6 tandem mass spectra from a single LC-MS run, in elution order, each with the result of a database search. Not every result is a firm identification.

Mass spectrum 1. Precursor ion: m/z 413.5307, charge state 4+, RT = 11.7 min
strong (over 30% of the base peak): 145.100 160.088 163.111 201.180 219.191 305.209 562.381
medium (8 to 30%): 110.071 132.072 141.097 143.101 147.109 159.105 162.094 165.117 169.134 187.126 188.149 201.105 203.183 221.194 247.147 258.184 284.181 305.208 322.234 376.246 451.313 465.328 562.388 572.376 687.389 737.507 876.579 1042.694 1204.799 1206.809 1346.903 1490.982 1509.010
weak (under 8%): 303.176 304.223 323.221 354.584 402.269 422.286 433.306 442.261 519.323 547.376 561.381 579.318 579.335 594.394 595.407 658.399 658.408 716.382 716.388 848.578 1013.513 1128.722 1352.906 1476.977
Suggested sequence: unknown
Observed mass: 1650.094 Da

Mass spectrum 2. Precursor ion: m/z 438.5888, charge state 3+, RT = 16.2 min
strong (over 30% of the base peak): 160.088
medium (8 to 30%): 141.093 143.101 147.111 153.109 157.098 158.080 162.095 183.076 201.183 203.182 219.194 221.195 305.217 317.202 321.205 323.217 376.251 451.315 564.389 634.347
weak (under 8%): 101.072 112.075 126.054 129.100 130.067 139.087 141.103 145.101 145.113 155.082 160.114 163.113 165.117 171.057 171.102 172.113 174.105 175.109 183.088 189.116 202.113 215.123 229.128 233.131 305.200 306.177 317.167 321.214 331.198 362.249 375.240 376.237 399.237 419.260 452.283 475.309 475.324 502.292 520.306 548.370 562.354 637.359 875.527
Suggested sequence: not identified
Observed mass: 1312.745 Da

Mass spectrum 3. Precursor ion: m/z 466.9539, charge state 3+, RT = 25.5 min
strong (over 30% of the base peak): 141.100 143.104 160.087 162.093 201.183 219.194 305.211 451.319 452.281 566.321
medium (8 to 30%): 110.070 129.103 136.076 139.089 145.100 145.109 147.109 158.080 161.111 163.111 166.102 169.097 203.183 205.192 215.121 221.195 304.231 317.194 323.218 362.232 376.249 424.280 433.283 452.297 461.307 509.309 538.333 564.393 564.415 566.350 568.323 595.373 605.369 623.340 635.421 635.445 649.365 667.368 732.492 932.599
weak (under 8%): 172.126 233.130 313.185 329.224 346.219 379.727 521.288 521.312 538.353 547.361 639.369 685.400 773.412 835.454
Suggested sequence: [iTRAQ8plex]-FNTPALK[iTRAQ8plex] (90%)
Molecular formula: C51[13C]14H107N15[15N]2O16 | Share of listed intensity explained: 33% | Bond coverage: 6 of 6 | Source protein: Tyrosine--tRNA ligase, cytoplasmic (Yars1, Q91WQ3) | Protein's organism: Mus musculus | Observed mass: 1397.840 Da | Order not fixed by the main ion series: none
Peak assignments:
mz,ion
305.211,cleaved tag
424.280,a1+
451.319,y1+
452.281,b1+
538.333,a2+
564.393,y2+
566.321,b2+
635.445,y3+
639.369,a3+
649.365,b3-H2O+
667.368,b3+
732.492,y4+
835.454,b5+

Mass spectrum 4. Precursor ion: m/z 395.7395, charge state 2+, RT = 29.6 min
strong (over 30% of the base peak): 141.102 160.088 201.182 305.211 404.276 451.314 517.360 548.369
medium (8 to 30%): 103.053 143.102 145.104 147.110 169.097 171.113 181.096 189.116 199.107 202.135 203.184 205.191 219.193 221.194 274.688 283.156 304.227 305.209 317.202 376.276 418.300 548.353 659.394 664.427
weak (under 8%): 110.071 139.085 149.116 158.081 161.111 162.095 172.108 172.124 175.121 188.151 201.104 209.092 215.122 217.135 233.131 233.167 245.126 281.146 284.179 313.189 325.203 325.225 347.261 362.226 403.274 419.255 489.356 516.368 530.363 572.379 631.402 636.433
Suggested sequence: not identified
Observed mass: 789.464 Da

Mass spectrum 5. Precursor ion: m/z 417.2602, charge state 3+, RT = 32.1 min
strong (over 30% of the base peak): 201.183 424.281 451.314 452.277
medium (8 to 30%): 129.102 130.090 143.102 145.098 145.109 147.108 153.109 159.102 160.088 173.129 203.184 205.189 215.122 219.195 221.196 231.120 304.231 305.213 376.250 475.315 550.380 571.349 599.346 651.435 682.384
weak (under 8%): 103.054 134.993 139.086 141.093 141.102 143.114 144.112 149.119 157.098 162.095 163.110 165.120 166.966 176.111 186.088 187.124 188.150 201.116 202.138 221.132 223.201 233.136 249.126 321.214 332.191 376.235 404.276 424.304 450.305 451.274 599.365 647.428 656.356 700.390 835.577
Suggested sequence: none found
Observed mass: 1248.759 Da

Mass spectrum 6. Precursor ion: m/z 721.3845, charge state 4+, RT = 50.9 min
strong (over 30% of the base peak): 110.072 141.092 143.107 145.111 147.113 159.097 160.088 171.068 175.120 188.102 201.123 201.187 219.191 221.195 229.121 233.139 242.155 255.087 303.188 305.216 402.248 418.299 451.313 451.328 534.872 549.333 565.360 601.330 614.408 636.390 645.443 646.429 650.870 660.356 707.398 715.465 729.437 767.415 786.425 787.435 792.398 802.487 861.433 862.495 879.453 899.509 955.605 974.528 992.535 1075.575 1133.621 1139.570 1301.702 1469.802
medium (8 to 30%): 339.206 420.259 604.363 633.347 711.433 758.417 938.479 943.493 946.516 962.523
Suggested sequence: no peptide assigned
Observed mass: 2881.509 Da

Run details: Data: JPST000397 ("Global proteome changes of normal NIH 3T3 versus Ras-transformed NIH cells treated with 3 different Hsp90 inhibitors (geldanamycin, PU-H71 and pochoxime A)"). Sample source (organism): Mus musculus. Conditions of this sample: material: cultured fibroblast cells; time: 24 h treatment; medium: DMEM with 10% fetal bovine serum; mixed in run: normal NIH-3T3 and Ras-transformed NIH-3T3 cells treated with vehicle (DMSO), geldanamycin, PU-H71 or pochoxime A. The digest was prepared with trypsin. Tandem mass spectra were obtained on TripleTOF 5600.